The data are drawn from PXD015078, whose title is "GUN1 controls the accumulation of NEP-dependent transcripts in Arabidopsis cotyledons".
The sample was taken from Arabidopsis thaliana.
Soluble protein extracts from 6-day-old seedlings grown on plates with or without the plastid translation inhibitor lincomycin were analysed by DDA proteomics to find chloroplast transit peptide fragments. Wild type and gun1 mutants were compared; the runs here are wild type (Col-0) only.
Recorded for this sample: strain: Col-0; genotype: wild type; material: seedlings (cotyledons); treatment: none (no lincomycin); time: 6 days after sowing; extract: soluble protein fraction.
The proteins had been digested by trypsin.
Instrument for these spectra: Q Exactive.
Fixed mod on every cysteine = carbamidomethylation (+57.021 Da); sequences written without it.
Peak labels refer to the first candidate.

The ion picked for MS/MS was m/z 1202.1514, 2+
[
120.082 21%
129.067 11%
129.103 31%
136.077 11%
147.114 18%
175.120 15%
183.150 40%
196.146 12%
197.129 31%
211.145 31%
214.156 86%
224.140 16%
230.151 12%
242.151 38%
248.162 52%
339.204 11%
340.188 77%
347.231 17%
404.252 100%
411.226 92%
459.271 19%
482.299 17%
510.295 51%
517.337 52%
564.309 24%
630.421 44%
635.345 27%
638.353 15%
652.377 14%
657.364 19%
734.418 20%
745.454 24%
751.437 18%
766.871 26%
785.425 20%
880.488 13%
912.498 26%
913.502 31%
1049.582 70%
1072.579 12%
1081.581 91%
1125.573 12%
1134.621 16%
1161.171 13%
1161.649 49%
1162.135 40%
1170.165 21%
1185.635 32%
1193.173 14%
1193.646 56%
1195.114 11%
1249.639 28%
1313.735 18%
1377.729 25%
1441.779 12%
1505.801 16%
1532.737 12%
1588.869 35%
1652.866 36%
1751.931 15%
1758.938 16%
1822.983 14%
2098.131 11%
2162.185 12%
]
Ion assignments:
  404.252 y4
  411.226 PIEA internal
  1081.581 y19 2+
  214.156 a2
  340.188 PIE internal
  1049.582 y19-CH4SO 2+
  1193.646 prec-NH3 2+
  517.337 y5
  248.162 y2
  510.295 PIEAV internal
  630.421 y6
  183.150 IP-CO internal
  242.151 b2
  1652.866 y14
  1588.869 y14-CH4SO
  1185.635 y11-CH4SO
  129.103 y1-H2O
  211.145 IP internal
  1249.639 y11
  635.345 b11 2+
  1377.729 y12
  745.454 y7
  564.309 b5-NH3
  120.082 immonium F
  734.418 b7-NH3
  657.364 PIEAVF internal
  147.114 y1
  751.437 b7
  1313.735 y12-CH4SO
  347.231 y3
  1505.801 y13
  1134.621 y10
  224.140 b2-H2O
  1751.931 y15
  652.377 b6
  1822.983 y16
  880.488 b8-H2O
  230.151 y2-H2O
  1072.579 y19-H2O 2+
  339.204 b3
Sequence: QIPIEAVFQKDEM[Oxidation]IDIIGVTK
Posterior probability: 0.99
Molecular formula: C108H179N25O34S; Monoisotopic mass: 2402.2767 Da; Matched intensity: 75%; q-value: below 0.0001; Observed mass: 2402.288 Da; Residues the ladder does not order: Q1-I2, I4-E5, E12-I14